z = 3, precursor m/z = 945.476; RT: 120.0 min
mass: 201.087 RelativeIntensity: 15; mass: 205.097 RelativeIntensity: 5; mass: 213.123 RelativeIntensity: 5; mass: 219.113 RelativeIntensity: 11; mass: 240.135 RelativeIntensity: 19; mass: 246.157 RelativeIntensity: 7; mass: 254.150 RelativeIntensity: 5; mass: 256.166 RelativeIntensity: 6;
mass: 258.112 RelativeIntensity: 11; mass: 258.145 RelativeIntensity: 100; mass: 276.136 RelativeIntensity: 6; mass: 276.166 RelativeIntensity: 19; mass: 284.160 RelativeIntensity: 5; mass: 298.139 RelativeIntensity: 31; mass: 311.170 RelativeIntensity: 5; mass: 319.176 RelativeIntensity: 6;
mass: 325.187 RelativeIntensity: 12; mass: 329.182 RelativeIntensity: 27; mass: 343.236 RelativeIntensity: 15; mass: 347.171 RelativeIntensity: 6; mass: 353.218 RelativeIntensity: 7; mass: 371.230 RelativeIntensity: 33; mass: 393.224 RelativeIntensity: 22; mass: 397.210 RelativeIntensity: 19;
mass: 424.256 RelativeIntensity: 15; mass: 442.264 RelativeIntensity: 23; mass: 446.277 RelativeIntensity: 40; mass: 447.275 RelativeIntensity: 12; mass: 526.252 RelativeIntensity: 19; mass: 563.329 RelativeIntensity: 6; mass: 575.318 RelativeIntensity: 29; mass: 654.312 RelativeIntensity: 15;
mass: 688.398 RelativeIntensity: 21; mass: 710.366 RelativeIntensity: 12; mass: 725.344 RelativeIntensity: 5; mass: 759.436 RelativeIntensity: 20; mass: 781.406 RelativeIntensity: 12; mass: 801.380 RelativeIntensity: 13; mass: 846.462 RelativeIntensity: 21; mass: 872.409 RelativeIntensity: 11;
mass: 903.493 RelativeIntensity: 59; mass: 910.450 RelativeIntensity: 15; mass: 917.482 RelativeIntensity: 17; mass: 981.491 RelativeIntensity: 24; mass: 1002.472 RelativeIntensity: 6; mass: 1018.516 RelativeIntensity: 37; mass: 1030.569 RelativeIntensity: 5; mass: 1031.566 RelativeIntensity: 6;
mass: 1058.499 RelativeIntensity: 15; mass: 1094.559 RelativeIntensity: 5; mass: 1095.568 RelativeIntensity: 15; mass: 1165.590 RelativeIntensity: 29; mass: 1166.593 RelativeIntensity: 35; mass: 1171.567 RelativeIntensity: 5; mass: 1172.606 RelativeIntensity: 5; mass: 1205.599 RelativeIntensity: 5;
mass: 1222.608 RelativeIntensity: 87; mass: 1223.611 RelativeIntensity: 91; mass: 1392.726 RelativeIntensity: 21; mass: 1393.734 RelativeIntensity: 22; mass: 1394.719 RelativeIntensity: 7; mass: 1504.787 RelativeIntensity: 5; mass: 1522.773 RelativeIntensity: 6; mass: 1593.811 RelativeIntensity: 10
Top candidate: SVAIAPAEVEGAFAEGIGFDGSAIEGLTR (75%) or SVAIAPAEVEGAFAEGLGFDGSAIEGLTR (25%)
Observed mass: 2833.406 Da
Fragment assignments (best match): 201.087 int. AE; 205.097 int. GF; 219.113 int. AF; 240.135 b3-H2O; 256.166 int. AIA; 258.145 b3; 276.136 int. GAF; 276.166 y2; 298.139 int. PAE; 329.182 int. GSAI; 343.236 a4; 347.171 int. GAFA; 353.218 b4-H2O; 371.230 b4; 397.210 int. PAEV; 424.256 b5-H2O; 442.264 b5; 446.277 y4; 526.252 int. PAEVE; 575.318 y5; 688.398 y6; 759.436 y7; 846.462 y8; 903.493 y9; 1018.516 y10; 1095.568 b12; 1165.590 y11; 1166.593 y11 M+1; 1205.599 y12-NH3; 1222.608 y12; 1223.611 y25-H2O^2+; 1392.726 y14; 1393.734 y14 M+1

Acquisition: Material from Microbacterium sp. was analysed. Sample conditions: strain: HG3. Cleavage enzyme: trypsin. The mass spectrometer used for acquisition was Q Exactive HF.